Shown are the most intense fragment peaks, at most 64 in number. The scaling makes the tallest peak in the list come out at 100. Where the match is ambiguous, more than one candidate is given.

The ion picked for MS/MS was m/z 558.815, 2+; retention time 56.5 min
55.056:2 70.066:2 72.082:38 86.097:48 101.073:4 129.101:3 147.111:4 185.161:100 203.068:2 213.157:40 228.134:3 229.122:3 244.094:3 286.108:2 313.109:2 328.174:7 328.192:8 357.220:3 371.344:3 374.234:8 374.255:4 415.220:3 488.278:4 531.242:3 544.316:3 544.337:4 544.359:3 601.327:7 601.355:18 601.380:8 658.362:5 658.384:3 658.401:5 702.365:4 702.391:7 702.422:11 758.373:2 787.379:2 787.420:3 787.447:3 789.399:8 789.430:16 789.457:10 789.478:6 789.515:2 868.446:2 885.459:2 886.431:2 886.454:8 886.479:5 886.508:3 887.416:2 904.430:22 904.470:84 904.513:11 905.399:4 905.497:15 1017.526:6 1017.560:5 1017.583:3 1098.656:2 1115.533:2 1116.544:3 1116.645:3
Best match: VIDSTGGLNLK (near certain)
Elemental formula: C48H85N13O17; Monoisotopic mass: 1115.6186 Da; Bond coverage: 8 of 10; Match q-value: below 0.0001; Precursor neutral mass: 1115.615 Da
Peak identities: 72.082 (Imm-V), 86.097 (Imm-L/I), 129.101 (y1-H2O), 147.111 (y1), 185.161 (a2), 203.068 (int DS), 213.157 (b2), 228.134 (int LN), 229.122 (int ID), 328.192 (b3), 357.220 (y3-NH3), 374.234 (y3), 415.220 (b4), 544.337 (y5), 601.355 (y6), 702.422 (y7), 789.457 (y8), 886.454 (y9-H2O), 887.416 (y9-NH3), 904.470 (y9), 1017.560 (y10)

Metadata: Experimental condition: organism: Lactobacillus reuteri; strain: ATCC 23272; material: cell pellet; time: 60 h growth; medium: MRS broth, anaerobic. For digestion, trypsin was used. Analysis was carried out on TripleTOF 5600.